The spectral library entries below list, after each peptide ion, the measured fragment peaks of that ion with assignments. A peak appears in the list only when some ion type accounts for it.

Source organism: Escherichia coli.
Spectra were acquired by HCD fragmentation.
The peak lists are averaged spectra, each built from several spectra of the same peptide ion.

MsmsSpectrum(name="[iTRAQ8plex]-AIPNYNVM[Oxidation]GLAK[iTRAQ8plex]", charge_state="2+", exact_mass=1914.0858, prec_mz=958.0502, Mz=[305.212,348.254,375.169,376.249,451.318,461.339,489.334,522.358,635.440,692.459,775.498,1426.755], RelativeIntensity=[14,7,3,100,23,11,57,11,3,6,3,3], annotation=["cleaved tag","a1+","internal-PNY","b1+","y1+","a2+","b2+","y2+","y3+","y4+","y5-CH4SO+","y10+"])
Confidence: confident, 99%

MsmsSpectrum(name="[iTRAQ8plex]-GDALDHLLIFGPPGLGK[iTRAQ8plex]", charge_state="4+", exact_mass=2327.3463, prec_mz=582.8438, Mz=[110.073,155.083,252.136,305.212,451.320,457.241,508.342,513.783,570.326,626.869,678.447,728.916,775.506,913.474], RelativeIntensity=[100,10,11,15,29,89,43,65,65,17,12,8,23,11], annotation=["imm H","internal-GP","internal-GPP","cleaved tag","y1+","b6++","y2+","b7++","b8++","b9++","y4+","b11++","y5+","b6+"])
Confidence: confident, 99%

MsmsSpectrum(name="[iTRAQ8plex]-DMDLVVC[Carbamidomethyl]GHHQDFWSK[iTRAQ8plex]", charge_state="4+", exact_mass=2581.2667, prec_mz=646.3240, Mz=[101.072,104.054,110.072,159.092,305.211,381.154,420.239,436.253,451.317,538.350,551.279,666.308,724.429,779.392,856.397,878.461], RelativeIntensity=[12,14,66,64,19,8,38,9,39,40,8,100,9,45,9,19], annotation=["imm Q","imm M","imm H","imm W","cleaved tag","internal-HQD","b1+","y4++","y1+","y2+","b2+","b3+","y3+","b4+","b12++","b5+"])
Confidence: confident, 99%

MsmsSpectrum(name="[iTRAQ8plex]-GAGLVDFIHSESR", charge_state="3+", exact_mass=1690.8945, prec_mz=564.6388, Mz=[110.072,175.120,215.104,225.099,245.126,262.152,299.143,305.211,308.148,362.234,391.196,433.271,478.228,490.293,575.383,598.263,603.377,615.288,702.446,728.373,817.474,875.444,964.543,990.470], RelativeIntensity=[100,19,9,14,9,43,10,15,34,21,8,20,49,81,20,9,53,67,10,19,52,15,12,21], annotation=["imm H","y1+","internal-VD","internal-HS","y2-NH3+","y2+","y5-H2O++","cleaved tag","y5++","b1+","y3+","b2+","y4+","b3+","a4+","y5-NH3+","b4+","y5+","b5+","y6+","b6+","y7+","b7+","y8+"])
Confidence: confident, 99%

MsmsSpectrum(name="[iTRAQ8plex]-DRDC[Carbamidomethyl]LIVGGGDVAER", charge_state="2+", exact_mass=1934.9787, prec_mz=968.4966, Mz=[175.120,305.210,420.242,474.270,691.370,758.887,760.365,859.427,959.494,959.994,1462.732], RelativeIntensity=[100,18,18,55,13,17,14,14,14,61,25], annotation=["y1+","cleaved tag","b1+","y4+","b3+","y14++","y8+","y9+","precursor-H2O++","precursor-NH3++","b11+"])
Confidence: confident, 99%